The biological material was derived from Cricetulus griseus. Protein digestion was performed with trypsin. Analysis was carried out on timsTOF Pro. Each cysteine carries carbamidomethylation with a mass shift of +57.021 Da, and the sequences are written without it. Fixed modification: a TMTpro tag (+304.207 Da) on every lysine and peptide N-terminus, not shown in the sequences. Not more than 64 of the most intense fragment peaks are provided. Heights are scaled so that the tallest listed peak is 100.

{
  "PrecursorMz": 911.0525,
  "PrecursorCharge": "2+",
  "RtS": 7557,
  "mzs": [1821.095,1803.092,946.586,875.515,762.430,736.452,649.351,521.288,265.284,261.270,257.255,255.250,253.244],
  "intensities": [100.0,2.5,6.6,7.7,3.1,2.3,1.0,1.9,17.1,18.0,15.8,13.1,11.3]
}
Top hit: TDGALLPIGEVK
Confidence in the match: high, 90%
Modified residues: only the fixed ones | Error: +0.0 ppm | Explained intensity: 61% | Bonds covered: 5 of 11 | Observed mass: 1820.090 Da
Annotated peaks: 736.452: y(4), 946.586: y(6), 521.288: b(2), 649.351: b(4), 762.430: b(5), 875.515: b(6), 1821.095: precursor